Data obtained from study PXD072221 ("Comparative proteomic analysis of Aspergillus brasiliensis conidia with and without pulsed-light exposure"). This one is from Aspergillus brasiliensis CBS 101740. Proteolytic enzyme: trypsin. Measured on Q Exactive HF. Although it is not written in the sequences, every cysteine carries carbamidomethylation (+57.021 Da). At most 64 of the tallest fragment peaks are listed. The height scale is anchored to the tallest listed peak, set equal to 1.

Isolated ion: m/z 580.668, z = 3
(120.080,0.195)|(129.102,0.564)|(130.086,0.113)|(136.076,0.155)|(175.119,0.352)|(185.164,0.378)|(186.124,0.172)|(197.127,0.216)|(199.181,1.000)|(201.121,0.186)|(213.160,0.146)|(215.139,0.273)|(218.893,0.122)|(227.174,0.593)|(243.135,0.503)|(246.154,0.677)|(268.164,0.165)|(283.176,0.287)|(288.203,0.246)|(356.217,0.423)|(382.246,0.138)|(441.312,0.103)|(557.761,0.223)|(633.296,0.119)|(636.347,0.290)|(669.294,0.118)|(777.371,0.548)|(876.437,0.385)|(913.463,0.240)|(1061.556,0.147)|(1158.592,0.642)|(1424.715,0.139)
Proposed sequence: ILEIIPGKVSTEVDAR
Estimated confidence: 0.99
Mods: none | Chemical formula: C77H134N20O25 | Calculated mass: 1738.9829 Da | Matched intensity: 67% | Bonds covered: 9 of 15 | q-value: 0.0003 | Protein: Transaldolase (ASPBRDRAFT_175619, A0A1L9ULK4) | Protein positions: 86-101
Peak labels: 199.181 (a_2) | 246.154 (y_2) | 1158.592 (y_11) | 227.174 (b_2) | 777.371 (y_7) | 243.135 (LE internal) | 356.217 (b_3) | 876.437 (y_8) | 175.119 (y_1) | 636.347 (y_12^2) | 283.176 (PGK internal) | 215.139 (LE-28 internal) | 186.124 (GK internal) | 268.164 (IPG internal) | 1061.556 (y_10) | 382.246 (PGKV internal)